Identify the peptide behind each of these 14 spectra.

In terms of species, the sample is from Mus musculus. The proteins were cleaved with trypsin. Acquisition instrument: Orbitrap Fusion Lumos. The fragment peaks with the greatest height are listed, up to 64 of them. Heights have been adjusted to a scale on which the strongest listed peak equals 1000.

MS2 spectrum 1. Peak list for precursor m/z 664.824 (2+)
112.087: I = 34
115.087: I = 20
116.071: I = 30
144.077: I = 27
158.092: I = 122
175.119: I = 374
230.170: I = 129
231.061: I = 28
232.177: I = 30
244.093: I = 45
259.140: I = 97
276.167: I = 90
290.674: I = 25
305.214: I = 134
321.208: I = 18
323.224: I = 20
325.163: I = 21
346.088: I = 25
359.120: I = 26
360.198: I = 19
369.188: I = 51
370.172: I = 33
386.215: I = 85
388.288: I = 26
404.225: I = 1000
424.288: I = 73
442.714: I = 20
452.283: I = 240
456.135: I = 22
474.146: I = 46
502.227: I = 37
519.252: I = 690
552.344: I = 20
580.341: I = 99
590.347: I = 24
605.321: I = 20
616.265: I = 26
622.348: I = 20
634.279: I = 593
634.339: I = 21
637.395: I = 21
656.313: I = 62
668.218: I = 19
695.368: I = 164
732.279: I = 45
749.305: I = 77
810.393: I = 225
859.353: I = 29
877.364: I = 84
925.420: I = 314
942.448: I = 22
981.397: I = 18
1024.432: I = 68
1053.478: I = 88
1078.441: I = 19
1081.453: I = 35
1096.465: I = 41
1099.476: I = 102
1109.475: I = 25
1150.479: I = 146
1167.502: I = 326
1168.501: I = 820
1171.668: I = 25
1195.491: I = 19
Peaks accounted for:
Imm-R-NH3 112.087
y1-NH3 158.092
y1 175.119
internal DD 231.061
internal QD 244.093
y2-NH3 259.140
y2 276.167
whole tag 305.214
internal DDD 346.088
internal QDD 359.120
y3-H2O 386.215
y3 404.225
a1 424.288
b1 452.283
internal QDDD 474.146
y4-NH3 502.227
y4 519.252
a2 552.344
b2 580.341
y5-H2O 616.265
y5 634.279
prec-NH3++ 656.313
b3 695.368
y6-NH3 732.279
y6 749.305
b4 810.393
y7-H2O 859.353
y7 877.364
b5 925.420
b6 1053.478
ID: [TMTpro]-FQDDDQTR 99%

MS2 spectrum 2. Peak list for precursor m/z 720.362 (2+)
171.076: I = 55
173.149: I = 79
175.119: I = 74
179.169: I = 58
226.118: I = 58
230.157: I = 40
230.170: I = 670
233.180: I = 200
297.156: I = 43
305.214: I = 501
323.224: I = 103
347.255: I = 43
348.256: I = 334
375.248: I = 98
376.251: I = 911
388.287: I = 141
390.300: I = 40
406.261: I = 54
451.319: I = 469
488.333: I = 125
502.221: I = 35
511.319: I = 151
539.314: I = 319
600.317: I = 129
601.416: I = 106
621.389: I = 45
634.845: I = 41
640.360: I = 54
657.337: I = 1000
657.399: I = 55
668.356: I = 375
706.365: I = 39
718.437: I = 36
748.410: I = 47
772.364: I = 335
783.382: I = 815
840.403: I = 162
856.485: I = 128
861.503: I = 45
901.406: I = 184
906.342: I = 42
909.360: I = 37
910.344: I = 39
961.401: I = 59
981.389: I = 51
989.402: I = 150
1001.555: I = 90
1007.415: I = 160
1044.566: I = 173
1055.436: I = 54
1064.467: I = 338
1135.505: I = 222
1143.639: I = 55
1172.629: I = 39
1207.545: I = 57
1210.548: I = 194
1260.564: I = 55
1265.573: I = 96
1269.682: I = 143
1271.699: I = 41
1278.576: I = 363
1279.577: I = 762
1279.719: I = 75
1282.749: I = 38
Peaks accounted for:
whole tag 305.214
a1 348.256
b1 376.251
y1 451.319
a2 511.319
b2 539.314
y2 600.317
a3 640.360
y3 657.337
b3 668.356
y4 772.364
b4 783.382
b5 840.403
y5 901.406
a6 961.401
b6 989.402
y6 1064.467
ID: [+304.2071]-AYEDGC[+45.9877]K[+304.2071] 90%

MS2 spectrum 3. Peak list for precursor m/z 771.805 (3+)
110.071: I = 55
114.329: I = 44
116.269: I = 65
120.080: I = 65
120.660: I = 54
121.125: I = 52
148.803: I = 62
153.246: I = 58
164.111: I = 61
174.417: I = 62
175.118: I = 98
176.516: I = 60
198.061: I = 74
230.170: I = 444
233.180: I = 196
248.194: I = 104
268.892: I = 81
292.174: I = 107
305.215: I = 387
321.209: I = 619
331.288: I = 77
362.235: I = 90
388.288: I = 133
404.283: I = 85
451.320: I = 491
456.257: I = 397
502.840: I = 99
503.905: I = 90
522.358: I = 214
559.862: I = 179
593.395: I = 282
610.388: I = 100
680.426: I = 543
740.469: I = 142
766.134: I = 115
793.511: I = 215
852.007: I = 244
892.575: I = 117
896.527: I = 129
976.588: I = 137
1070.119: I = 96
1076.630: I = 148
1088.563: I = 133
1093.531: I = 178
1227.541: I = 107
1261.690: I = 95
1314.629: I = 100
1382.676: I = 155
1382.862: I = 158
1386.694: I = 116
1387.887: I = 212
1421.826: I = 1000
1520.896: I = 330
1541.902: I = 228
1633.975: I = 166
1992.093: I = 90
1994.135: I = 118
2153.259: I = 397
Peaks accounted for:
whole tag 305.215
b1 362.235
y1 451.320
b4++ 502.840
y2 522.358
b5++ 559.862
y3 593.395
b6++ 610.388
y4 680.426
prec-NH3+++ 766.134
y5 793.511
b11-H2O++ 852.007
y6 892.575
b12++ 896.527
y13++ 976.588
y8-H2O 1076.630
b8 1421.826
b9 1520.896
b10 1633.975
ID: [TMTpro]-GPLK[TMTpro]NTSDVISAAK[TMTpro] 99%

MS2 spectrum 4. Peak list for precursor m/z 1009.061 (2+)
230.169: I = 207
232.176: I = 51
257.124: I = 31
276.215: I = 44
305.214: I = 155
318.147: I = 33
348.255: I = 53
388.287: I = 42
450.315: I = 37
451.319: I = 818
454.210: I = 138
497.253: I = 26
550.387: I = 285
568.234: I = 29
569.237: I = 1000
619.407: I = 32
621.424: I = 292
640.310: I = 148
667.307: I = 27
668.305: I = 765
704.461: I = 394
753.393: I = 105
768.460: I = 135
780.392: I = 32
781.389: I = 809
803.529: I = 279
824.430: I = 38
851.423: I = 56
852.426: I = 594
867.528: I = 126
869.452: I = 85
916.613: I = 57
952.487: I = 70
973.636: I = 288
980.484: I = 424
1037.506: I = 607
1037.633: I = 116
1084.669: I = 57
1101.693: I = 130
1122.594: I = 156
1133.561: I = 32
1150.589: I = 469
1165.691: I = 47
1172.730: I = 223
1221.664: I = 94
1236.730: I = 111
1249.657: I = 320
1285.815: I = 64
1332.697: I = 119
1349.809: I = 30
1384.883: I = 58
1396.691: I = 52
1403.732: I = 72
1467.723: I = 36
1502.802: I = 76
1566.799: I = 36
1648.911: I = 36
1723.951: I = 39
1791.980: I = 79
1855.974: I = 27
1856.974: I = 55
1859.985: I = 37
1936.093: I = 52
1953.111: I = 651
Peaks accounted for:
internal AQG 257.124
whole tag 305.214
internal VM[+15.9949]A 318.147
y1 451.319
b1 454.210
y2 550.387
b2 569.237
y3 621.424
a3 640.310
b3 668.305
y4-CH4SO 704.461
a4 753.393
y4 768.460
b4 781.389
y5-CH4SO 803.529
a5 824.430
b5 852.426
y5 867.528
y6-CH4SO 916.613
a6 952.487
y7-CH4SO 973.636
b6 980.484
b7 1037.506
y7 1037.633
y8-CH4SO 1101.693
a8 1122.594
b8-NH3 1133.561
b8 1150.589
y8 1165.691
y9-CH4SO 1172.730
a9 1221.664
y9 1236.730
b9 1249.657
y10-CH4SO 1285.815
b10-CH4SO 1332.697
y10 1349.809
y11-CH4SO 1384.883
b10 1396.691
b11-CH4SO 1403.732
b11 1467.723
b12-CH4SO 1502.802
b12 1566.799
ID: [+304.2071]-C[+45.9877]DVIAQGIVM[+15.9949]AVK[+304.2071] 90%

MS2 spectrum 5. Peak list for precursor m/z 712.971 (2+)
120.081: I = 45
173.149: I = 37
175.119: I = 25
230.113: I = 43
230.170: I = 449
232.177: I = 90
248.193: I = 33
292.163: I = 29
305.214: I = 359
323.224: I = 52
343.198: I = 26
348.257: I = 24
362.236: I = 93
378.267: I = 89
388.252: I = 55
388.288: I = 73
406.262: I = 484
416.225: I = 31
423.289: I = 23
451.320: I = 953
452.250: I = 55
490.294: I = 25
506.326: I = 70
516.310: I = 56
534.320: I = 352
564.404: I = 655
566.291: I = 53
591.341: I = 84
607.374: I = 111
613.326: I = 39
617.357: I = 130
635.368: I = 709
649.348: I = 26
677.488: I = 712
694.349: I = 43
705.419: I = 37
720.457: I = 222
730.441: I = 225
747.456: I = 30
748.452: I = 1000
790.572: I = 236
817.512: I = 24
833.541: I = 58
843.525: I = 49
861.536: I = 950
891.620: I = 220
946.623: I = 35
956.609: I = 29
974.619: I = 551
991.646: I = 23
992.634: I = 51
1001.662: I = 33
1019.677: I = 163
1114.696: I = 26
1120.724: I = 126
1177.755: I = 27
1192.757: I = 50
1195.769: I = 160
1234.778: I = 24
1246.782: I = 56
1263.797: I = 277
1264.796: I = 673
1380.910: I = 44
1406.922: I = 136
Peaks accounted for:
internal QT 230.113
whole tag 305.214
internal QTI 343.198
a1 378.267
b1 406.262
y1 451.320
a2 506.326
b2-H2O 516.310
b2 534.320
y2 564.404
a3 607.374
b3-H2O 617.357
b3 635.368
y3 677.488
a4 720.457
b4-H2O 730.441
b4 748.452
y4 790.572
a5 833.541
b5-H2O 843.525
b5 861.536
y5 891.620
a6 946.623
b6-H2O 956.609
b6 974.619
y6-H2O 1001.662
y6 1019.677
ID: [TMTpro]-TQTILLK[TMTpro] 95%

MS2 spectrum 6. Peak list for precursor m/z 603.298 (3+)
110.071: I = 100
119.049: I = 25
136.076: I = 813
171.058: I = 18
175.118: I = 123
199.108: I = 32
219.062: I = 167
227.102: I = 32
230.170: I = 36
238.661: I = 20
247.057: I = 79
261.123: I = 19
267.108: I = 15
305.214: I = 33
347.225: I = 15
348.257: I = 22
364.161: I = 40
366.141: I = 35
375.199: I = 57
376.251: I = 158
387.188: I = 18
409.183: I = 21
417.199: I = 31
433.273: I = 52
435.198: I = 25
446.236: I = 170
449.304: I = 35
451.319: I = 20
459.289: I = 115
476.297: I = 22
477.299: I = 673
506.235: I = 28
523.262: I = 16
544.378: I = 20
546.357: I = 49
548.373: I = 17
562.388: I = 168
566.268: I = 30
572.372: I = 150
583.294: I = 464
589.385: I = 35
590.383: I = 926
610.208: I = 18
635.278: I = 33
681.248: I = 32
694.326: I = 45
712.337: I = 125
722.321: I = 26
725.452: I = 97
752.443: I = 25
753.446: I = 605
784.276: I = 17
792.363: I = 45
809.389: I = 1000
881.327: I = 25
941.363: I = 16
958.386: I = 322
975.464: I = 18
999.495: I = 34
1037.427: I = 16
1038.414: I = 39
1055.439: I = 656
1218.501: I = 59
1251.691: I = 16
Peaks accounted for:
Imm-H 110.071
Imm-Y 136.076
y1 175.118
internal PE-CO 199.108
internal PC[+45.9877]-CO 219.062
internal PE 227.102
internal PC[+45.9877] 247.057
internal YP 261.123
internal EH 267.108
whole tag 305.214
a1 348.257
internal PEH 364.161
y3 375.199
b1 376.251
internal EHAA 409.183
internal PEHA 435.198
y4 446.236
a2 449.304
b2-H2O 459.289
b2 477.299
internal PEHAA 506.235
a3 562.388
y5-NH3 566.268
b3-H2O 572.372
y5 583.294
b3 590.383
internal PC[+45.9877]PEH 610.208
internal PEHAAE 635.278
internal PC[+45.9877]PEHA 681.248
y6-H2O 694.326
y6 712.337
a4 725.452
b4 753.446
y7-NH3 792.363
y7 809.389
y8-NH3 941.363
y8 958.386
b6 999.495
y9-H2O 1037.427
y9-NH3 1038.414
y9 1055.439
y10 1218.501
ID: [+304.2071]-ATIYPC[+45.9877]PEHAAER 90%

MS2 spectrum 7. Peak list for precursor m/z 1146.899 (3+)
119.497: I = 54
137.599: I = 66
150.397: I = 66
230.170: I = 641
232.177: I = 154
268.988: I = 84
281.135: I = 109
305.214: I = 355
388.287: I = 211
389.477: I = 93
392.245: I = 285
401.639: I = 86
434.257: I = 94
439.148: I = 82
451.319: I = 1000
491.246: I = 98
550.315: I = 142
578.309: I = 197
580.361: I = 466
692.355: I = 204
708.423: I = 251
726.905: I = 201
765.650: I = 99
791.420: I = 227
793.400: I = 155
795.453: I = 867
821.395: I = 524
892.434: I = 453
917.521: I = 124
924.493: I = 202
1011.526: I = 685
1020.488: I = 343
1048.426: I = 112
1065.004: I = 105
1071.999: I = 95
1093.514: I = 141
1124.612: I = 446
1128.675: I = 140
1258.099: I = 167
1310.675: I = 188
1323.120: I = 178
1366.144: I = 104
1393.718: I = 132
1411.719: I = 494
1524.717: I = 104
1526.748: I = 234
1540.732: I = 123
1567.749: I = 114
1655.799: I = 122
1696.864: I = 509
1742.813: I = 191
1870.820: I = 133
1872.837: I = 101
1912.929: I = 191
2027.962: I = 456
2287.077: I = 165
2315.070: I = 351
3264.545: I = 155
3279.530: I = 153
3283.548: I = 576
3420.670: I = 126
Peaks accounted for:
whole tag 305.214
b1 392.245
y1 451.319
a3 550.315
b3 578.309
y2 580.361
b4 692.355
y3 708.423
b8++ 726.905
b9++ 791.420
a5 793.400
y4 795.453
b5 821.395
b6 892.434
y5 924.493
y6 1011.526
b7 1020.488
b14++ 1065.004
b15++ 1093.514
y7 1124.612
b18++ 1258.099
y9 1310.675
b20++ 1366.144
y10-H2O 1393.718
y10 1411.719
y11 1526.748
y12 1655.799
b10 1696.864
y13 1742.813
b12 1912.929
b13 2027.962
a16 2287.077
b16 2315.070
ID: [TMTpro]-SGENEAQK[TMTpro]EDSEDTGELSESQEK[TMTpro] 99%

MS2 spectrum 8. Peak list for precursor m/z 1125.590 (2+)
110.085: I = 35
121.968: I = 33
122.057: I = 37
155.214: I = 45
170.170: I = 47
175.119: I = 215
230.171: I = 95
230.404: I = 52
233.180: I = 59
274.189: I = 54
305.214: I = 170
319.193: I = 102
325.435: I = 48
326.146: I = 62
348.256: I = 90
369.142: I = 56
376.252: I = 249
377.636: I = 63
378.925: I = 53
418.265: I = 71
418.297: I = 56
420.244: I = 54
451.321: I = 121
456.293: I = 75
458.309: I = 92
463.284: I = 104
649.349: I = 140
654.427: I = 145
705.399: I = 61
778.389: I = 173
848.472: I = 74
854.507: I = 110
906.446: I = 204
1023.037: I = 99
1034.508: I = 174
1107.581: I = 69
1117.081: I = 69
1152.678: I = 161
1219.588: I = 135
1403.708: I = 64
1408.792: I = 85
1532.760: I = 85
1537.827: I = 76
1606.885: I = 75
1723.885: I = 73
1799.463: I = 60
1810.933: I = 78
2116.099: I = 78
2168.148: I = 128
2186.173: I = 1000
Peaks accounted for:
y1 175.119
y2 274.189
whole tag 305.214
a1 348.256
b1 376.252
y4 458.309
b2 463.284
b4 649.349
y6-CH4SO 654.427
b5 778.389
y8-CH4SO 854.507
b6 906.446
b7 1034.508
prec-NH3++ 1117.081
y11-CH4SO 1152.678
b9 1219.588
b11 1403.708
y13-CH4SO 1408.792
b12 1532.760
y14-CH4SO 1537.827
y17-CH4SO 1810.933
ID: [TMTpro]-ASGEEQQGQLAELM[Oxidation]ALVR 99%

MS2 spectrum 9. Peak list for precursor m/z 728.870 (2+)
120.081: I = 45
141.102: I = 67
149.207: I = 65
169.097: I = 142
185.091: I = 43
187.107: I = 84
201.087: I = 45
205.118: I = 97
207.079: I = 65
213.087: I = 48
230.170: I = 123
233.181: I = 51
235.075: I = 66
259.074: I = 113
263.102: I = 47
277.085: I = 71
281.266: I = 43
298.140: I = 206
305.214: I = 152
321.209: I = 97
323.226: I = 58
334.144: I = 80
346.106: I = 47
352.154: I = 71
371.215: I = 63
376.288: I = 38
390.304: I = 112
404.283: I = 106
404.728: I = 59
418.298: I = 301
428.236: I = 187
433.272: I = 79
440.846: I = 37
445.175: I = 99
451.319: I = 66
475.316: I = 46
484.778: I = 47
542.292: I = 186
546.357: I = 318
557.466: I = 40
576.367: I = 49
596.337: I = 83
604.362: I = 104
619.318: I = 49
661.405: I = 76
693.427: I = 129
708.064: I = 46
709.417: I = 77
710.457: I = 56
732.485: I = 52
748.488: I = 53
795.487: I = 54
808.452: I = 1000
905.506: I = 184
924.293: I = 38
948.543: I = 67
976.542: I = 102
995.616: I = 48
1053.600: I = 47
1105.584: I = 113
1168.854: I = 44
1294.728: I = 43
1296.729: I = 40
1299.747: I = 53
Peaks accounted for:
Imm-F 120.081
internal PA-CO 141.102
internal PA 169.097
internal DP-CO 185.091
y2-H2O 187.107
internal AE 201.087
y2 205.118
internal M[Oxidation]S-CO 207.079
internal DP 213.087
internal M[Oxidation]S 235.075
internal EM[Oxidation]-H2O 259.074
internal FD 263.102
internal EM[Oxidation] 277.085
internal PAE 298.140
whole tag 305.214
y3-H2O 334.144
y3 352.154
a1 390.304
b1 418.298
internal PAEM[Oxidation] 445.175
b2 546.357
b3 693.427
b4 808.452
b5 905.506
a6 948.543
b6 976.542
b7 1105.584
ID: [TMTpro]-IQFDPAEM[Oxidation]SV 99%

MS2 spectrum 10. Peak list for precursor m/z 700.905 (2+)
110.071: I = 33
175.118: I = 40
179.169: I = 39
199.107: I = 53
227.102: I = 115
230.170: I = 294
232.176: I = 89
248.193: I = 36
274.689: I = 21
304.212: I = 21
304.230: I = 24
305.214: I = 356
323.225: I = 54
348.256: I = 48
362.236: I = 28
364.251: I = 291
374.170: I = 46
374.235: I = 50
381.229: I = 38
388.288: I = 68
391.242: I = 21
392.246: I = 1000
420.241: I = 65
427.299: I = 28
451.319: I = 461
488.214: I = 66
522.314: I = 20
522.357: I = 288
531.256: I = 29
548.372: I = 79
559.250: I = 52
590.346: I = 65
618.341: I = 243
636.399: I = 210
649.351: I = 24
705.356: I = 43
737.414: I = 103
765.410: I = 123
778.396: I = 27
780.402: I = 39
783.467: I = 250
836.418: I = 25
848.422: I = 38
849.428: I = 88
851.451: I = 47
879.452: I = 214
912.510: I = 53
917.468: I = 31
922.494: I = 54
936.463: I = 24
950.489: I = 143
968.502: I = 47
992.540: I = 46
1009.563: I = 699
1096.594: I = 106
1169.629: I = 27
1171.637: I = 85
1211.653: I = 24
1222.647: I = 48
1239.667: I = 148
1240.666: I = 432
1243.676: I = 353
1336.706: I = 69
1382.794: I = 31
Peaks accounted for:
internal PE-CO 199.107
internal PE 227.102
whole tag 305.214
a1 364.251
internal PEF 374.170
b1 392.246
y1 451.319
internal PEFN 488.214
y2 522.357
internal PEFNA 559.250
a3 590.346
b3 618.341
y3 636.399
a4 737.414
b4 765.410
y4 783.467
a5 851.451
b5 879.452
y5 912.510
a6 922.494
b6 950.489
y6-NH3 992.540
y6 1009.563
ID: [TMTpro]-SPEFNAK[TMTpro] 99%

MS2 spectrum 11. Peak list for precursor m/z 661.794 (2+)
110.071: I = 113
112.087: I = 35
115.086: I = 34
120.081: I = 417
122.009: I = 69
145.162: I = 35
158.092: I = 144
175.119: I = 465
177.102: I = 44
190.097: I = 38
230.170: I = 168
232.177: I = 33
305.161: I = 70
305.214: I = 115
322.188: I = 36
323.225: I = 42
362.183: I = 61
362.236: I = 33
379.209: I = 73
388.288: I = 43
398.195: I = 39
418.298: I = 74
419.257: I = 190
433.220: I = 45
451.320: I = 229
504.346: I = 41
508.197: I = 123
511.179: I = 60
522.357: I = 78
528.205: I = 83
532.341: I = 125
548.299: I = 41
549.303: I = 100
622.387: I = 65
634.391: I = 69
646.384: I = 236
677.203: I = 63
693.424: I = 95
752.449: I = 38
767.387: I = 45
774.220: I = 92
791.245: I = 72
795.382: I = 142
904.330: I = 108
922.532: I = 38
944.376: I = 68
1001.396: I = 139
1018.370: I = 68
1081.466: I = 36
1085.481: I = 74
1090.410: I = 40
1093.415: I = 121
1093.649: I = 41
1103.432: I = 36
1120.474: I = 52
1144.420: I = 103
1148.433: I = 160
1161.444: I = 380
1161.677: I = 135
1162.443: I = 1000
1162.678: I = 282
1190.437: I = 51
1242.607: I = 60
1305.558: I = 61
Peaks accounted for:
Imm-R-NH3 112.087
Imm-F 120.081
y1-NH3 158.092
y1 175.119
y2-NH3 305.161
whole tag 305.214
y2 322.188
y3-NH3 362.183
y3 379.209
b1 419.257
a2 504.346
y4-NH3 511.179
y4 528.205
b2 532.341
b3 646.384
y5 677.203
a4 767.387
y6-NH3 774.220
y6 791.245
b4 795.382
y7 904.330
b5 944.376
b6 1001.396
ID: [+304.2071]-NLNC[+45.9877]C[+45.9877]GFR 90%

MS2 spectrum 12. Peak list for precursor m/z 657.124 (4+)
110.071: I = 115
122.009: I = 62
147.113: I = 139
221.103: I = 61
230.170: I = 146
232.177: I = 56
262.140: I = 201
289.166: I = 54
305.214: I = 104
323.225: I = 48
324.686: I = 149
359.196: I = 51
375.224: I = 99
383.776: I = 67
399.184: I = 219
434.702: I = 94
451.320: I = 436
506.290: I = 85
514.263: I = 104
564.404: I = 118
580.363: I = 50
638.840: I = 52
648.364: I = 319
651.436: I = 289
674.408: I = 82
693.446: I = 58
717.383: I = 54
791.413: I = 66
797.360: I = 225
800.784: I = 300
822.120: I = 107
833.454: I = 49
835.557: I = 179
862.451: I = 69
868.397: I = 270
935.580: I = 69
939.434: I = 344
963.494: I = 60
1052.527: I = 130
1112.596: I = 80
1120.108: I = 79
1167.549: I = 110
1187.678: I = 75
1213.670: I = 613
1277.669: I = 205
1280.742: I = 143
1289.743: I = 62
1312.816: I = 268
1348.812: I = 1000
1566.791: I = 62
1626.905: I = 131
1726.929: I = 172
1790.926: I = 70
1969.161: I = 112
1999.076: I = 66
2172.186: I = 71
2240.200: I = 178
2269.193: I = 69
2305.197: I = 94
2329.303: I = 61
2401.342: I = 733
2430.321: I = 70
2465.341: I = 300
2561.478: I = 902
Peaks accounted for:
whole tag 305.214
y1 451.320
internal DLRE 514.263
y2 564.404
y3 651.436
y5 835.557
b3-CH4SO 935.580
b5-CH4SO 1213.670
b5 1277.669
y9 1348.812
y11 1626.905
b9-CH4SO 1726.929
b9 1790.926
ID: [TMTpro]-M[Oxidation]K[TMTpro]DYDLREDAISIK[TMTpro] 90%

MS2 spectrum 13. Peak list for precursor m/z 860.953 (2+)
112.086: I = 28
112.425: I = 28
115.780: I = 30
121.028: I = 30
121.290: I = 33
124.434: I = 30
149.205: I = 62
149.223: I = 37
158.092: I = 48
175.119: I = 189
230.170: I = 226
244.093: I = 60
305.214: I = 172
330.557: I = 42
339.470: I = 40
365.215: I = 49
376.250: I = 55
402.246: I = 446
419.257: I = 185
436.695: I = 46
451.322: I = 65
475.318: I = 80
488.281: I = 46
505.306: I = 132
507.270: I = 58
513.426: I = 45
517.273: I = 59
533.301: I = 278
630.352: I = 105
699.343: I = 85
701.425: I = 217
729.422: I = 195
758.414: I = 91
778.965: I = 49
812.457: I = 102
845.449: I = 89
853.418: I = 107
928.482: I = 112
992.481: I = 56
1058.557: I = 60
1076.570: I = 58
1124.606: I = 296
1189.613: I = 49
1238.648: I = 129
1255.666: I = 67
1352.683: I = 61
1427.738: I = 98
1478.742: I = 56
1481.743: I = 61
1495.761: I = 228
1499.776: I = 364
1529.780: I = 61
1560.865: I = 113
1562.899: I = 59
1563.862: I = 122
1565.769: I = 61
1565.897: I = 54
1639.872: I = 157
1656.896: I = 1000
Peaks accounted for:
Imm-R-NH3 112.086
y1-NH3 158.092
y1 175.119
whole tag 305.214
y3 402.246
b1 419.257
a2 505.306
y4 517.273
b2 533.301
b3 630.352
a4 701.425
b4 729.422
y6 758.414
b5-CH4SO 812.457
y7 845.449
y8-CH4SO 928.482
y8 992.481
b7-H2O 1058.557
b7 1076.570
y10-CH4SO 1124.606
y11-CH4SO 1238.648
b9-CH4SO 1255.666
ID: [TMTpro]-NNPVM[Oxidation]SLQDQVR 99%

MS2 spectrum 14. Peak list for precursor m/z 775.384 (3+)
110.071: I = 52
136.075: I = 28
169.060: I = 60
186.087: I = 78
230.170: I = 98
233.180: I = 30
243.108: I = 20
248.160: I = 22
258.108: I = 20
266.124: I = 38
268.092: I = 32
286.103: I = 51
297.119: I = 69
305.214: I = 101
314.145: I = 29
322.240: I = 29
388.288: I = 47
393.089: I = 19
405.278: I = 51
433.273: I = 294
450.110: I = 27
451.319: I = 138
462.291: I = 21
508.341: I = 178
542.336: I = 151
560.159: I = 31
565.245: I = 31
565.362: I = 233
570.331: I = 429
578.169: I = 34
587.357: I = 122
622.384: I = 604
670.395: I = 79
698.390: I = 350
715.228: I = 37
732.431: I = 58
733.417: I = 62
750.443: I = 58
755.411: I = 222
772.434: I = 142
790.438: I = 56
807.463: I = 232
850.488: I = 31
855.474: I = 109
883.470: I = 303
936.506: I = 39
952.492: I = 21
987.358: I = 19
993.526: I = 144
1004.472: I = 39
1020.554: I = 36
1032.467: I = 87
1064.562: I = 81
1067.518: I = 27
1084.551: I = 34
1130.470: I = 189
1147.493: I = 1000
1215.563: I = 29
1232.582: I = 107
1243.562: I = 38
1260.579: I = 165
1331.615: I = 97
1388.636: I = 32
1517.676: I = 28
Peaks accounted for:
Imm-H 110.071
internal QG 186.087
internal GQG 243.108
internal AGE 258.108
internal HQ 266.124
whole tag 305.214
internal QGQ 314.145
internal QC[+45.9877]D 393.089
a1 405.278
b1 433.273
internal GQC[+45.9877]D 450.110
y1 451.319
y2 508.341
a2 542.336
b7-H2O++ 565.245
y3 565.362
b2 570.331
y4 622.384
a3 670.395
b3 698.390
y5-NH3 733.417
y5 750.443
b4 755.411
y6-NH3 790.438
y6 807.463
a5 855.474
b5 883.470
y7 936.506
y8 993.526
a6 1004.472
b6 1032.467
y9 1064.562
b7-NH3 1130.470
b7 1147.493
a8 1232.582
b8-NH3 1243.562
b8 1260.579
b9 1331.615
b10 1388.636
b11 1517.676
ID: [+304.2071]-QHQGQC[+45.9877]DLAGEGQGGGK[+304.2071] 90%